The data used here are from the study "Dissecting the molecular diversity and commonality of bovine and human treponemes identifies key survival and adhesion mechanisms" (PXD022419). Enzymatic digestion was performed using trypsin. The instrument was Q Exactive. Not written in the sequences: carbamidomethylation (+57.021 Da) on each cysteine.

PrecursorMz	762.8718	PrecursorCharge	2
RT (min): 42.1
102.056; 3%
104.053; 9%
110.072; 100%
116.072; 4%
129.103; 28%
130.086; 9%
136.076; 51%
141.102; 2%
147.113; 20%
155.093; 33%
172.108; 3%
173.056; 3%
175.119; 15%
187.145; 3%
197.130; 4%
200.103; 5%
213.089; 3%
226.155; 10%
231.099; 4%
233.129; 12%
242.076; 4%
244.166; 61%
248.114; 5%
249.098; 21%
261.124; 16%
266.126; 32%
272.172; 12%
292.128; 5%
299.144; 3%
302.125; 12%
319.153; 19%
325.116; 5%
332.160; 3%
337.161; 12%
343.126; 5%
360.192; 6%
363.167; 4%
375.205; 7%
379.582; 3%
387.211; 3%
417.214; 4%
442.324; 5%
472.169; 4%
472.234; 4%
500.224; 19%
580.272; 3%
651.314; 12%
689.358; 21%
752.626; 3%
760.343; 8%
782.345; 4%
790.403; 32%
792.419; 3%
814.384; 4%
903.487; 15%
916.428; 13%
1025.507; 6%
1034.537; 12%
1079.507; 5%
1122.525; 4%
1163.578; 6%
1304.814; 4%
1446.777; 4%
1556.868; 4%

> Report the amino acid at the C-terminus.
K, that is, lysine.

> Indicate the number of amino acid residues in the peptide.
Its length is 13 residues.

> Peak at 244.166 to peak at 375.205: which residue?
The separation is 131.039, consistent with methionine (M) at residue mass 131.040.

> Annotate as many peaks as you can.
147.113  y1
244.166  y2
375.205  y3
1025.507  y9
266.126  b2
337.161  b3
500.224  b4
760.343  b6
916.428  b8
1079.507  b9
129.103  y1-H2O
130.086  y1-NH3
226.155  y2-H2O
248.114  b2-H2O
249.098  b2-NH3
319.153  b3-H2O
472.234  a4
172.108  int. QA-CO
200.103  int. QA
233.129  int. YP-CO
261.124  int. YP
292.128  int. GYA
332.160  int. AYP
360.192  int. PYV
363.167  int. QAY
417.214  int. PYVG
651.314  int. PYVGYA
104.053  Imm-M
110.072  Imm-H
136.076  Imm-Y

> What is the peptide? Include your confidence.
HQAYPYVGYAMPK (confidence 99%)

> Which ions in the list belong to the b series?
b2, b3, b4, b6, b8 and b9.

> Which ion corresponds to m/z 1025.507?
At m/z 1025.507 the ion is y9, which denotes the last 9 residues (PYVGYAMPK), charge 1+.

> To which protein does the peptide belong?
Beta-galactosidase (lacZ, A0A0B7GXG2, Treponema phagedenis), residues 298 to 310.